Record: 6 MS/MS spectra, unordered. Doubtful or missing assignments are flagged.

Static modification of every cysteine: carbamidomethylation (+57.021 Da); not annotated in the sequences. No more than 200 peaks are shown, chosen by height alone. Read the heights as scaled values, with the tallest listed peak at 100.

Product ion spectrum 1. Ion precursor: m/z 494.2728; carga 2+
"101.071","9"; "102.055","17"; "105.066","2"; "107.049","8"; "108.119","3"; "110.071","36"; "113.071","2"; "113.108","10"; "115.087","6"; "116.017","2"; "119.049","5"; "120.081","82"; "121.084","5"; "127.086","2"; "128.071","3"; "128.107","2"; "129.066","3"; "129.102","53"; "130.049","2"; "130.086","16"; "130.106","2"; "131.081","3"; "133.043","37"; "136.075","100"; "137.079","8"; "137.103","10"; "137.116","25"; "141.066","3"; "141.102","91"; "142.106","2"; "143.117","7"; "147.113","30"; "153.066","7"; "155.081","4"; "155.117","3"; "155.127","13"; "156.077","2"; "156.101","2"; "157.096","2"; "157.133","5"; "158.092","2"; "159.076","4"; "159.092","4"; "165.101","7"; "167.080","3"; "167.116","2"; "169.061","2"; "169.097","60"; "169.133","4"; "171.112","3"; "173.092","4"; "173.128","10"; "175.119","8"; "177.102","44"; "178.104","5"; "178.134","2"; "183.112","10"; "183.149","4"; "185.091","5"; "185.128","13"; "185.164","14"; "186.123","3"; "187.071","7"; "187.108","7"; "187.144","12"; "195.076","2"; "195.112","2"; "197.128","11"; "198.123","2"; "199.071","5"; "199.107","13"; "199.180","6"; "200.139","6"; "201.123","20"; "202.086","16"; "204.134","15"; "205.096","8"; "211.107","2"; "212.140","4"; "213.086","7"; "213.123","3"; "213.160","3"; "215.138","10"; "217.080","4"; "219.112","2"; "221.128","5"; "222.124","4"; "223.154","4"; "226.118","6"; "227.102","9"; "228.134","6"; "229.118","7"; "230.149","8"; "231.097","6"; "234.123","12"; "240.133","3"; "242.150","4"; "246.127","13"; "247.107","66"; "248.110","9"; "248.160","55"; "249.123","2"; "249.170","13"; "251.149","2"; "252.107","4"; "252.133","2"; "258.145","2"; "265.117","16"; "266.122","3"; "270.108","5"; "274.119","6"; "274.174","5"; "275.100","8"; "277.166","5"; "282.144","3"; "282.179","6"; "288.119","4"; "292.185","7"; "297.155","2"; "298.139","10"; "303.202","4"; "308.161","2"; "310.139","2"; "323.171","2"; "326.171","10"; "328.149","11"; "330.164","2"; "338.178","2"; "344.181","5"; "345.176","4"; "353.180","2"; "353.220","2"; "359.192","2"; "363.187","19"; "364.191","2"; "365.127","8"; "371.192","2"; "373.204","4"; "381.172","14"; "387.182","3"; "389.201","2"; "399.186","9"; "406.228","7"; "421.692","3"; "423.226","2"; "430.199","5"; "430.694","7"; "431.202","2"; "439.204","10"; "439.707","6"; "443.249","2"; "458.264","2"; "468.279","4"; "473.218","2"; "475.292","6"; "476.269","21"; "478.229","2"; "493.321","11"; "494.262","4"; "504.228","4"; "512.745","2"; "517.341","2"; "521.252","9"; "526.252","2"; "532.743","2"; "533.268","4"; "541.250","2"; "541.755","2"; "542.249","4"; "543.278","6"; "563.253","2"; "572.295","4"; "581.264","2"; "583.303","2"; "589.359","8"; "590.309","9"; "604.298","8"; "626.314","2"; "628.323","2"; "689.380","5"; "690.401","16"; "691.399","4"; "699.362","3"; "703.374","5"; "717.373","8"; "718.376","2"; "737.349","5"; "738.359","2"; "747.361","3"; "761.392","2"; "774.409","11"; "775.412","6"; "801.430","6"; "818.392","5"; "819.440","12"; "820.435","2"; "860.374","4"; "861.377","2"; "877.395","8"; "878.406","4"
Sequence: (+26.02)-AAETIIDTK (85%)
Monoisotopic mass: 986.5284 Da
Precursor mass error: +2.7 ppm
Intensity explained: 28%
Order not fixed by the main ion series: A1-A2
Peak identities: 102.055 -> Imm-E; 129.102 -> y1-H2O; 130.086 -> y1-NH3; 130.106 -> y1-H2O M+1; 141.102 -> a2; 142.106 -> a2 M+1; 147.113 -> y1; 169.097 -> b2; 230.149 -> y2-H2O; 248.160 -> y2; 298.139 -> b3; 326.171 -> internal-ETI-H2O; 330.164 -> internal-IDT; 344.181 -> internal-ETI; 345.176 -> y3-H2O; 363.187 -> y3; 364.191 -> y3 M+1; 371.192 -> a4; 381.172 -> b4-H2O; 399.186 -> b4; 443.249 -> internal-TIID; 458.264 -> y4-H2O; 476.269 -> y4; 589.359 -> y5; 690.401 -> y6; 691.399 -> y6 M+1; 801.430 -> y7-H2O; 819.440 -> y7

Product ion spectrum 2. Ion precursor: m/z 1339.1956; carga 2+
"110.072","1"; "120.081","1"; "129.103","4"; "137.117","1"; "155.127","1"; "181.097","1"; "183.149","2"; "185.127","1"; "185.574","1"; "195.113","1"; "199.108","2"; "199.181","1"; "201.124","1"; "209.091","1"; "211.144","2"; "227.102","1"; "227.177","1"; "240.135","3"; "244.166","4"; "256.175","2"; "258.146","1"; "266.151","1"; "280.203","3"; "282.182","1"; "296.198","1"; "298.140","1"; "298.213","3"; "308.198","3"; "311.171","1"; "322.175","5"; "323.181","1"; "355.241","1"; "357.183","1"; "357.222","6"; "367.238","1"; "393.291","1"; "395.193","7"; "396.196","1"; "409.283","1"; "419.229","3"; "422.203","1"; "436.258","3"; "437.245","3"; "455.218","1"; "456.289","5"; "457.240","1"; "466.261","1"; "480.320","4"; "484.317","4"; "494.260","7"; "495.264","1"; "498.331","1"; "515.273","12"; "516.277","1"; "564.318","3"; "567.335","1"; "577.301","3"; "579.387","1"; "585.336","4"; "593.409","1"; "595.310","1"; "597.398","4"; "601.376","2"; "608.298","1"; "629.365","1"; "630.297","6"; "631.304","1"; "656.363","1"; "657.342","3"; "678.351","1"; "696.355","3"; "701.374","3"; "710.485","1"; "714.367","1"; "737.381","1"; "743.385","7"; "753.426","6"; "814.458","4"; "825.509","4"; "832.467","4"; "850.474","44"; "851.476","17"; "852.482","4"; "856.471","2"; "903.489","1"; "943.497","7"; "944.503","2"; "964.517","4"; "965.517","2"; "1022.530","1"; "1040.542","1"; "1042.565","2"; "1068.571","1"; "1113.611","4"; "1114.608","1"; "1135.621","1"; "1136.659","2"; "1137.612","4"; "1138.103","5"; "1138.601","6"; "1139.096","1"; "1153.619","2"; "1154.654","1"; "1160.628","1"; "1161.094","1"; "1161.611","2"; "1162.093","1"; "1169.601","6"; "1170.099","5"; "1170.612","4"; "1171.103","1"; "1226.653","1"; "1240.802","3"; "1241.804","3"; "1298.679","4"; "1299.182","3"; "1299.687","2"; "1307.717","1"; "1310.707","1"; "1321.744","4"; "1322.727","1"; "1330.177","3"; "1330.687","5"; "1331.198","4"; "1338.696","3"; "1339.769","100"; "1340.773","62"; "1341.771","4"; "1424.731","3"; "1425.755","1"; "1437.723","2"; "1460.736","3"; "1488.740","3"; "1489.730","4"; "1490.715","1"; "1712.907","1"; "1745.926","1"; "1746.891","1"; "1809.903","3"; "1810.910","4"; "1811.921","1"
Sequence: EPLPPIQQHIWNM(+15.99)LNPPAEVTTK(+8.01) (95%)
Monoisotopic mass: 2676.3825 Da
Precursor mass error: -2.2 ppm
Intensity explained: 34%
Order not fixed by the main ion series: E1-P2, P5-Q8, W11-L14
Peak identities: 110.072 -> Imm-H; 137.117 -> y1-H2O; 155.127 -> y1; 199.108 -> a2; 209.091 -> b2-H2O; 227.102 -> b2; 256.175 -> y2; 266.151 -> internal-PPA; 298.140 -> internal-PAE; 308.198 -> internal-PLP; 322.175 -> b3-H2O; 323.181 -> b3-H2O M+1; 357.222 -> y3; 395.193 -> internal-PPAE; 396.196 -> internal-PPAE M+1; 419.229 -> b4-H2O; 436.258 -> internal-PPIQ; 437.245 -> b4; 456.289 -> y4; 494.260 -> internal-PPAEV; 495.264 -> internal-PPAEV M+1; 585.336 -> y5; 595.310 -> internal-PPAEVT; 629.365 -> b6-H2O; 656.363 -> y6; 701.374 -> internal-PPIQQH; 753.426 -> y7; 832.467 -> y8-H2O; 850.474 -> y8; 851.476 -> y8 M+1; 852.482 -> y8 M+2; 903.489 -> b8; 964.517 -> y9; 965.517 -> y9 M+1; 1022.530 -> b9-H2O; 1040.542 -> b9; 1135.621 -> b10-H2O; 1137.612 -> y20-CH4SO++; 1153.619 -> b10; 1161.094 -> b20++; 1169.601 -> y20++; 1170.099 -> y20++ M+1; 1330.177 -> precursor-H2O++; 1330.687 -> precursor-H2O++ M+1; 1331.198 -> precursor-H2O++ M+2; 1809.903 -> b15-H2O; 1810.910 -> b15-NH3; 1811.921 -> b15-NH3 M+1

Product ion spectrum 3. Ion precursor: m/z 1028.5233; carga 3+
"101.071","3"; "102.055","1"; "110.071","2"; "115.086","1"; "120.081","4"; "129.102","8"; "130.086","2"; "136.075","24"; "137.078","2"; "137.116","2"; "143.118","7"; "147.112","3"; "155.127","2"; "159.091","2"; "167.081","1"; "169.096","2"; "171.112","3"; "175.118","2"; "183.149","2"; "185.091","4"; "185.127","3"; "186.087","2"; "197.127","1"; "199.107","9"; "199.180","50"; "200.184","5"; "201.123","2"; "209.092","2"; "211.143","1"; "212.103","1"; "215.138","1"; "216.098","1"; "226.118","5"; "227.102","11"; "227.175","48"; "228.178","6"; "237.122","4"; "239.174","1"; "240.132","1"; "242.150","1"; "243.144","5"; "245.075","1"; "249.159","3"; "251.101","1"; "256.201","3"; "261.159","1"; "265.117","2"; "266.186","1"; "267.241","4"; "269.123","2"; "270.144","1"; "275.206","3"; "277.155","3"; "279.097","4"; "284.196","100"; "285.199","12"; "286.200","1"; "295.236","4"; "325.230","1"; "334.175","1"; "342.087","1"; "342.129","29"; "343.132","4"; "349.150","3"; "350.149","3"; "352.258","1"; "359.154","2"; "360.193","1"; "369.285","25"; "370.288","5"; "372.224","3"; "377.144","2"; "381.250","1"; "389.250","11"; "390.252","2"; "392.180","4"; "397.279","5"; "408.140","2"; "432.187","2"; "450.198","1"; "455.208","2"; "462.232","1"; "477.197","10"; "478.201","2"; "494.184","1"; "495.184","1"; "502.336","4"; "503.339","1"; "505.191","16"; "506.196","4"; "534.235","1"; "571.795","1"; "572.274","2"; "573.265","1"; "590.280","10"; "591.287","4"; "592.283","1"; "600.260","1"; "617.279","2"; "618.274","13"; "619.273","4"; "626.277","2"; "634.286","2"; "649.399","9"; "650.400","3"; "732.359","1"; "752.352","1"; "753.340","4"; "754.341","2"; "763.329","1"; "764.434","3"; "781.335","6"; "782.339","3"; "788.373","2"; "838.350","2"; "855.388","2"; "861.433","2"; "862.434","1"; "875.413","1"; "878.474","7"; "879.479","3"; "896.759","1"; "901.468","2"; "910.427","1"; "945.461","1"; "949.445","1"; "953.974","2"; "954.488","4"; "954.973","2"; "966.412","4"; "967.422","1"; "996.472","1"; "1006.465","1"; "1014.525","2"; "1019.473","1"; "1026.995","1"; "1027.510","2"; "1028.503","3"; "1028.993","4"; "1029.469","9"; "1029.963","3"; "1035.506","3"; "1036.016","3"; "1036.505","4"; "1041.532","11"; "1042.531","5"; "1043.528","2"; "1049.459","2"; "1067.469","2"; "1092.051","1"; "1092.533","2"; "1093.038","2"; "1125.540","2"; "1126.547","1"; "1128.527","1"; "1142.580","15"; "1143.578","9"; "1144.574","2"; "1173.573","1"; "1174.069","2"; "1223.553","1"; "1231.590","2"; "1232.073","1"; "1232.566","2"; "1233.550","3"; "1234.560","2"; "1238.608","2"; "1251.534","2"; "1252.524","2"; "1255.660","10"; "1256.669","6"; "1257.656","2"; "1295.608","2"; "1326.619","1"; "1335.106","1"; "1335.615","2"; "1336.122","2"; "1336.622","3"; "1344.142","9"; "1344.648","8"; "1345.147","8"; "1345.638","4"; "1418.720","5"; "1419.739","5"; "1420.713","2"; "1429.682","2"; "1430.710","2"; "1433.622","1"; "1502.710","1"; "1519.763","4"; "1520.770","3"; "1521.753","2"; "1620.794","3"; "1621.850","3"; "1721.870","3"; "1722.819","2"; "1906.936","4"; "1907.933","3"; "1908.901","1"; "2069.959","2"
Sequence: none found

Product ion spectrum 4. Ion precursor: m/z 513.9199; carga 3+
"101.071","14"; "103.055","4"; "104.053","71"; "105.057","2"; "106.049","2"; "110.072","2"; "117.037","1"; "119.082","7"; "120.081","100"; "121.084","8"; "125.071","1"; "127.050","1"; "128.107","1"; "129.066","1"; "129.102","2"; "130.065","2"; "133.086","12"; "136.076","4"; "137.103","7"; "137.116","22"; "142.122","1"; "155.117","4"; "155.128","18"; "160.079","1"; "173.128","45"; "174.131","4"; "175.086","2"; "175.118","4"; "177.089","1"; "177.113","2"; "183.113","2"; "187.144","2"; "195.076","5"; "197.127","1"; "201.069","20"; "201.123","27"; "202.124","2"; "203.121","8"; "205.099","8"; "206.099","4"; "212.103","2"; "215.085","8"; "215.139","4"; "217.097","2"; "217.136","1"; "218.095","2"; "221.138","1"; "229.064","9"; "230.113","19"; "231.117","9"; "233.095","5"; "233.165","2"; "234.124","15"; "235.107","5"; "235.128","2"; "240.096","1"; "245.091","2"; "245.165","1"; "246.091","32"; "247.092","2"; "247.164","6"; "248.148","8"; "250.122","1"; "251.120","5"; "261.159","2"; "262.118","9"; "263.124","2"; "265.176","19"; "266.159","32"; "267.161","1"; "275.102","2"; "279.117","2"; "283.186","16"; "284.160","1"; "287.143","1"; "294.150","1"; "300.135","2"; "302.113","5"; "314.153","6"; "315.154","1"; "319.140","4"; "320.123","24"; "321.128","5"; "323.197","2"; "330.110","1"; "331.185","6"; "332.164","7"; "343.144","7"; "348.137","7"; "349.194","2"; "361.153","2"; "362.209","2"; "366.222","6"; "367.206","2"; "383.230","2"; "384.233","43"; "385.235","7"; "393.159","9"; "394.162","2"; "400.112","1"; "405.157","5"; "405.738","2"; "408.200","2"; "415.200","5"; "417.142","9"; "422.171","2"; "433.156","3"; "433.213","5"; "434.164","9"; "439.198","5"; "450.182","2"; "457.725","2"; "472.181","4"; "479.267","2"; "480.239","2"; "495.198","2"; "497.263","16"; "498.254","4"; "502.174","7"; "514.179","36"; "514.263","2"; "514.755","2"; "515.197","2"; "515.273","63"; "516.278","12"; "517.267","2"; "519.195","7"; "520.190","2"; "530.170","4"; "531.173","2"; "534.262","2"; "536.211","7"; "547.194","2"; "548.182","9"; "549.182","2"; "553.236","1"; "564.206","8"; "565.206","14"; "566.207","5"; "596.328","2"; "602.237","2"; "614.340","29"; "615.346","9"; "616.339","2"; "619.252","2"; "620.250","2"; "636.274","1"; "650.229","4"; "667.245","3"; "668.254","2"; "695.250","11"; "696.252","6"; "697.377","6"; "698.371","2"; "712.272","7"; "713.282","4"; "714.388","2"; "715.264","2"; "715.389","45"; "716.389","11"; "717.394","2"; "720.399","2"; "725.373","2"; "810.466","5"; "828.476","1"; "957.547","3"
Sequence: MNFGDFLTVMTQK(+8.01) (99%)
Monoisotopic mass: 1538.7353 Da
Precursor mass error: +1.7 ppm
Intensity explained: 69%
Order not fixed by the main ion series: M1-N2, V9-M10
Peak identities: 101.071 -> Imm-Q; 104.053 -> Imm-M; 105.057 -> Imm-M M+1; 120.081 -> Imm-F; 121.084 -> Imm-F M+1; 137.116 -> y1-H2O; 155.128 -> y1; 173.128 -> internal-TV-CO; 174.131 -> internal-TV-CO M+1; 183.113 -> internal-TV-H2O; 187.144 -> internal-LT-CO; 197.127 -> internal-LT-H2O; 201.123 -> internal-TV; 202.124 -> internal-TV M+1; 203.121 -> internal-VM-CO; 205.099 -> internal-FG; 212.103 -> internal-TQ-H2O; 215.085 -> internal-MT-H2O; 215.139 -> internal-LT; 218.095 -> a2; 229.064 -> b2-NH3; 230.113 -> internal-TQ; 231.117 -> internal-VM; 233.095 -> internal-MT; 233.165 -> internal-FL-CO; 234.124 -> internal-NF-CO; 235.128 -> internal-NF-CO M+1; 246.091 -> b2; 247.092 -> b2 M+1; 261.159 -> internal-FL; 262.118 -> internal-NF; 263.124 -> internal-NF M+1; 265.176 -> y2-H2O; 266.159 -> y2-NH3; 267.161 -> y2-NH3 M+1; 283.186 -> y2; 314.153 -> internal-TVM-H2O; 315.154 -> internal-TVM-H2O M+1; 319.140 -> internal-NFG; 320.123 -> internal-FGD; 321.128 -> internal-FGD M+1; 332.164 -> internal-TVM; 343.144 -> internal-MTQ-H2O; 349.194 -> y6-H2O++; 361.153 -> internal-MTQ; 362.209 -> internal-FLT; 366.222 -> y3-H2O; 367.206 -> y3-NH3; 384.233 -> y3; 385.235 -> y3 M+1; 393.159 -> b3; 394.162 -> b3 M+1; 405.738 -> y7-H2O++; 433.156 -> b4-NH3; 433.213 -> internal-TVMT; 434.164 -> internal-NFGD; 450.182 -> b4; 479.267 -> y8-H2O++; 497.263 -> y4-H2O; 547.194 -> b5-H2O; 548.182 -> b5-NH3; 549.182 -> b5-NH3 M+1; 565.206 -> b5; 566.207 -> b5 M+1; 596.328 -> y5-H2O; 614.340 -> y5; 615.346 -> y5 M+1; 695.250 -> b6-NH3; 696.252 -> b6-NH3 M+1; 697.377 -> y6-H2O; 698.371 -> y6-NH3; 712.272 -> b6; 713.282 -> b6 M+1; 715.389 -> y6; 716.389 -> y6 M+1; 717.394 -> y6 M+2; 810.466 -> y7-H2O; 828.476 -> y7

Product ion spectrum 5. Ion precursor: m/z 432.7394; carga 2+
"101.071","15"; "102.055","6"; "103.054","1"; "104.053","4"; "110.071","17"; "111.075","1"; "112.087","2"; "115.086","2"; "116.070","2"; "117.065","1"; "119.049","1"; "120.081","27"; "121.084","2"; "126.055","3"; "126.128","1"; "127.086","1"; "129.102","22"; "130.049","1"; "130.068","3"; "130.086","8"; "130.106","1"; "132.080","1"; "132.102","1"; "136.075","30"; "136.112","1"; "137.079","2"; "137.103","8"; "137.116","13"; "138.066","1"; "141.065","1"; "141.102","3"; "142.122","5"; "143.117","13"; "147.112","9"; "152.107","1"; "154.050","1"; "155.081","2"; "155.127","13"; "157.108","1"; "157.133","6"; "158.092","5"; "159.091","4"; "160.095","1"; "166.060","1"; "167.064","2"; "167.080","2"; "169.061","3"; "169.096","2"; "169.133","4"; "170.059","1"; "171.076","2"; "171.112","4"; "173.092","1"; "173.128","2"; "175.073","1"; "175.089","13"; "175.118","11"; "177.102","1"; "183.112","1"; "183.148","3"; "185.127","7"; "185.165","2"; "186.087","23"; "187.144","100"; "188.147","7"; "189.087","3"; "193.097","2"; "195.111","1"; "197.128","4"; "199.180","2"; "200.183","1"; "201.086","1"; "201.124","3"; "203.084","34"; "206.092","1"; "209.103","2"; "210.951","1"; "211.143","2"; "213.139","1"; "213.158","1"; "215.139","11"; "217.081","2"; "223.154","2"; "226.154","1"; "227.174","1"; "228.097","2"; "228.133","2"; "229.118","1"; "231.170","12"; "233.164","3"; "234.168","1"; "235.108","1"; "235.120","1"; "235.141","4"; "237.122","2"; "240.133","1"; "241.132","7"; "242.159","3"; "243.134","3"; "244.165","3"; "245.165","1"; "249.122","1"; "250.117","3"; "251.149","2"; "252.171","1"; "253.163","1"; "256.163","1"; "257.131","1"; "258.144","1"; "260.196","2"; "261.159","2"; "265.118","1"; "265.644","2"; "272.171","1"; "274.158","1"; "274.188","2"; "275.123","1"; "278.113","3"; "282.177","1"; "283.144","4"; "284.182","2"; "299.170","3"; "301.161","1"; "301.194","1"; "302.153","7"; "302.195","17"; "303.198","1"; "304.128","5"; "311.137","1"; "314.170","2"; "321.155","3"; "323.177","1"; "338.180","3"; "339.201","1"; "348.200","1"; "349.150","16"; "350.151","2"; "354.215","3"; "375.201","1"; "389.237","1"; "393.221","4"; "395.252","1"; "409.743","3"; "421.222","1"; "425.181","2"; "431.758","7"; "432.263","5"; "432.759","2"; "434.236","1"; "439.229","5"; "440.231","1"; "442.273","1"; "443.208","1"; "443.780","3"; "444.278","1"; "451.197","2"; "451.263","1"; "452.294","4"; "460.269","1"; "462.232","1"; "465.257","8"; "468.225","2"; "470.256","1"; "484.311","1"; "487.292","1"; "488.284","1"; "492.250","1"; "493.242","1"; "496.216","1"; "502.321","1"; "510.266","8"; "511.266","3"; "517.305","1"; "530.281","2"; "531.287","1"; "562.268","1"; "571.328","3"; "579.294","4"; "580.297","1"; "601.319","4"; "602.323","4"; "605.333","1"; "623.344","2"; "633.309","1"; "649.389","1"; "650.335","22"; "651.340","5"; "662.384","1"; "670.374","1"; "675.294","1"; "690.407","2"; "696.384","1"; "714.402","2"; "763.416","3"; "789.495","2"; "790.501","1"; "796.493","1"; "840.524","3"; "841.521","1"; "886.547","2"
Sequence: TLANYFK(+8.01) (99%)
Monoisotopic mass: 863.4633 Da
Precursor mass error: +1.1 ppm
Intensity explained: 38%
Order not fixed by the main ion series: none
Peak identities: 120.081 -> Imm-F; 121.084 -> Imm-F M+1; 136.075 -> Imm-Y; 137.079 -> Imm-Y M+1; 137.116 -> y1-H2O; 155.127 -> y1; 187.144 -> a2; 188.147 -> a2 M+1; 197.128 -> b2-H2O; 215.139 -> b2; 284.182 -> y2-H2O; 299.170 -> internal-LAN; 302.195 -> y2; 303.198 -> y2 M+1; 349.150 -> internal-ANY; 350.151 -> internal-ANY M+1; 425.181 -> internal-NYF; 462.232 -> internal-LANY; 465.257 -> y3; 496.216 -> internal-ANYF; 562.268 -> y4-NH3; 579.294 -> y4; 580.297 -> y4 M+1; 633.309 -> y5-NH3; 650.335 -> y5; 651.340 -> y5 M+1; 763.416 -> y6

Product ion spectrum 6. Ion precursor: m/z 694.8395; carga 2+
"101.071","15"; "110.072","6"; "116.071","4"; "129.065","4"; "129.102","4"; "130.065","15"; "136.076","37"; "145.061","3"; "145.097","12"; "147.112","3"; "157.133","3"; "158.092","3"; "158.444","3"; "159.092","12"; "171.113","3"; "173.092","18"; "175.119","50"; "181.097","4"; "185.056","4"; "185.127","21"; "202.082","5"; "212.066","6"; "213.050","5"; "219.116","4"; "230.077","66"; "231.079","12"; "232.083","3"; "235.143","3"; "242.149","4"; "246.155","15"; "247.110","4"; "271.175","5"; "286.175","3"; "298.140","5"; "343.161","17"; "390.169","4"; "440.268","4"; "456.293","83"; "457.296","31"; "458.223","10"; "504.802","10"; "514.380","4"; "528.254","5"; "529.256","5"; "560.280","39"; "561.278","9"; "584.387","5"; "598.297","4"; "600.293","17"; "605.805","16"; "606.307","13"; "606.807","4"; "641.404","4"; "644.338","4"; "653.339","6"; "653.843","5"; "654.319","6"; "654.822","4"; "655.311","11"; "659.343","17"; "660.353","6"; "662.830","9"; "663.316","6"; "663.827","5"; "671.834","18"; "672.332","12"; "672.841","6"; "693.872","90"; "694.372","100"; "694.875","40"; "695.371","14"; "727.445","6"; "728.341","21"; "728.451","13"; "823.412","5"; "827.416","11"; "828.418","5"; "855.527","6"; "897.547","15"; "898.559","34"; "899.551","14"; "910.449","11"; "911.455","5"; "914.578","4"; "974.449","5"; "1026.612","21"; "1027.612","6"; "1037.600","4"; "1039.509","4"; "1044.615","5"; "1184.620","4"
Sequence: TALEM(+15.99)VQAAGTDR(+10.01) (90%)
Monoisotopic mass: 1387.6641 Da
Precursor mass error: +0.3 ppm
Intensity explained: 12%
Order not fixed by the main ion series: T1-A2, G10-D12
Peak identities: 101.071 -> Imm-Q; 145.097 -> a2; 173.092 -> b2; 185.127 -> y1; 286.175 -> b3; 458.223 -> y4; 529.256 -> y5; 600.293 -> y6; 728.341 -> y7; 827.416 -> y8; 828.418 -> y8 M+1; 974.449 -> y9

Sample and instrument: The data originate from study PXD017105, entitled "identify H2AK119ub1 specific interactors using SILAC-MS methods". organism=Homo sapiens. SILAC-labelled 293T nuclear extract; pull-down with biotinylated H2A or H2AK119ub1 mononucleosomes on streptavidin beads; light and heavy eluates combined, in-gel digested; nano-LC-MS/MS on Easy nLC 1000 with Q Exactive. Experimental condition: strain: HEK293T; material: nuclear extract pull-down; extract: mononucleosome pull-down, in-gel digest; bait: H2AK119ub1 mononucleosome and unmodified H2A mononucleosome mixed. Proteolytic enzyme: trypsin. Data were collected with HCD fragmentation on Q Exactive.